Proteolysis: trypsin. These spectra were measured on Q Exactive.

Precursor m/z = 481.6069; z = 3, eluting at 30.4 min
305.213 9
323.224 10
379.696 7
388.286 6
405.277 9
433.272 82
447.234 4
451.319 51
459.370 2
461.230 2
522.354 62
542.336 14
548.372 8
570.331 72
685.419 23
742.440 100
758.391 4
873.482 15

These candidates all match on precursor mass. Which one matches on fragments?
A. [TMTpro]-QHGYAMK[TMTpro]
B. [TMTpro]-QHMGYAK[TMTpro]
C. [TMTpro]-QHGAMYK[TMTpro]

Selected: B, [TMTpro]-QHMGYAK[TMTpro]. A count of matched b and y ions gives 4 for A, 10 for B and 4 for C.

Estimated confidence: 99%
Interpreted peaks: 305.213 = intact tag, 379.696 = b4(2+), 405.277 = a1, 433.272 = b1, 451.319 = y1, 461.230 = b5(2+), 522.354 = y2, 542.336 = a2, 570.331 = b2, 685.419 = y3, 742.440 = y4, 758.391 = b4, 873.482 = y5